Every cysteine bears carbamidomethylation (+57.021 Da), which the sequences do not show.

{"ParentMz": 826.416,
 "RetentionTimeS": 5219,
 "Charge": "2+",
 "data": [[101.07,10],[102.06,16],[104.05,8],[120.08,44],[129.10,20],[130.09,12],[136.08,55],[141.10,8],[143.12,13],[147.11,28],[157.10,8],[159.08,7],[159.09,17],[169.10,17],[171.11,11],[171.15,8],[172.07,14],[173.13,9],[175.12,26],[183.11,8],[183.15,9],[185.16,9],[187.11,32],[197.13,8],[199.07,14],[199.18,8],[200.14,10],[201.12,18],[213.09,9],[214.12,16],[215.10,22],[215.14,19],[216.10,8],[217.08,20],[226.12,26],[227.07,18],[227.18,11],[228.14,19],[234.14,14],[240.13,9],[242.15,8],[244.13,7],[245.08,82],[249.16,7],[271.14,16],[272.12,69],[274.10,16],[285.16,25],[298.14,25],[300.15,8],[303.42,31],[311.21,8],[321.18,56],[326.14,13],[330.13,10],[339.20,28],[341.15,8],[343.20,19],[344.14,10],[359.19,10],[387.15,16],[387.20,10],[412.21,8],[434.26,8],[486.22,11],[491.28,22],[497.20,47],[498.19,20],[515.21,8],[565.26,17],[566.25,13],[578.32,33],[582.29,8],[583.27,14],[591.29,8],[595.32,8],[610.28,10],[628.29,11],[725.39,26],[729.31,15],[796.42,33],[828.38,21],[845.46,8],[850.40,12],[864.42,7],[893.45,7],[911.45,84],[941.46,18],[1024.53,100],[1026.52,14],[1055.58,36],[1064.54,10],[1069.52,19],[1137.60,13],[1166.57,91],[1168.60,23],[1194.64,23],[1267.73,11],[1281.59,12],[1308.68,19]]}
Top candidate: EDVNGLIDAFSGISSK
Confidence in the match: 0.99
Close rivals: -
PTMs: none | Molecular formula: C71H114N18O27 | Monoisotopic mass: 1650.8101 Da | Bond coverage: 14 of 15 | Protein: Chloride channel accessory 3B (Clca3b, E9PUL3) | Residues: 467-482 | Protein's organism: Mus musculus | Neutral mass: 1650.817 Da | Order taken from the database: E1-D2
Peak identities:
* 102.06 = a1
* 120.08 = immonium F
* 129.10 = y1-H2O
* 130.09 = y1-NH3
* 147.11 = y1
* 217.08 = a2
* 227.07 = b2-H2O
* 234.14 = y2
* 245.08 = b2
* 271.14 = int(VNG)
* 285.16 = int(NGL)
* 300.15 = int(IDA)
* 321.18 = y3
* 326.14 = b3-H2O
* 344.14 = b3
* 434.26 = y4
* 491.28 = y5
* 497.20 = b5-H2O
* 498.19 = b5-NH3
* 515.21 = b5
* 578.32 = y6
* 610.28 = b6-H2O
* 628.29 = b6
* 725.39 = y7
* 796.42 = y8
* 893.45 = y9-H2O
* 911.45 = y9
* 1024.53 = y10
* 1137.60 = y11
* 1194.64 = y12
* 1308.68 = y13

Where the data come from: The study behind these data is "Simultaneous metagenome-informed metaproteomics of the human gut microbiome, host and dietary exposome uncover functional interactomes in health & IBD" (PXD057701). Species listed for the study: Homo sapiens and Mus musculus. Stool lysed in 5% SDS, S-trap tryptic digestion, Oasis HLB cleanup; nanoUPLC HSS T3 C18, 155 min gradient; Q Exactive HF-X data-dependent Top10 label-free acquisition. The digesting enzyme was trypsin. Method used for fragmentation: HCD.